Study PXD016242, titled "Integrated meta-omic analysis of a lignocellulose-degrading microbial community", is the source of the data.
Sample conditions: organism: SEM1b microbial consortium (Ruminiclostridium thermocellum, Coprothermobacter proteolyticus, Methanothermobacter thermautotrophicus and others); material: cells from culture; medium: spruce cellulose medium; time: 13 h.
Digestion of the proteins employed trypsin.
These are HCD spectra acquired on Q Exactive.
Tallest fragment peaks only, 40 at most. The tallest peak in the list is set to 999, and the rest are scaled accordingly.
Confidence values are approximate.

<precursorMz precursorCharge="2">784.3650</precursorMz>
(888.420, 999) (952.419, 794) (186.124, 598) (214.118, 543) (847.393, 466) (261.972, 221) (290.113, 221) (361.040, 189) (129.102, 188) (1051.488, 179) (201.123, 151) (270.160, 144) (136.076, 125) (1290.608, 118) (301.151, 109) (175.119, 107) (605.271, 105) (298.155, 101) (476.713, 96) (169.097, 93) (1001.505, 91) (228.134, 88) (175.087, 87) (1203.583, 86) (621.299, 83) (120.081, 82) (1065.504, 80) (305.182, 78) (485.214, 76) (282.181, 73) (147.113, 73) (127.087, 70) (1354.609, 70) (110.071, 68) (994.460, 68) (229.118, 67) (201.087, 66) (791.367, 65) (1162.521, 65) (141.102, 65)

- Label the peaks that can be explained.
  Y immonium	136.076
y1	175.119
a2	186.124
b2	214.118
b3	301.151
y8++	476.713
b4-H2O	485.214
y5	605.271
y7-CH4SO	791.367
y8-CH4SO	888.420
y8	952.419
y9-CH4SO	1001.505
y9	1065.504
y10-CH4SO	1203.583
y11-CH4SO	1290.608
y11	1354.609

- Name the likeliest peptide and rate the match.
  NVSW(ox)LPSYGPEM(ox)R
Probability correct: 90%
Close rivals: none found

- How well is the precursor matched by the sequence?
  m/z (calc) = 784.3641; error = +1.1 ppm.

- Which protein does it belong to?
  Pyruvate/ketoisovalerate oxidoreductase, catalytic domain-containing protein (Cthe_0864, A3DDR9, Acetivibrio thermocellus), residues 33 to 45.

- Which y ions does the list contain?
  y1, y5, y8, y9 and y11.

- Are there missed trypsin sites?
  None present.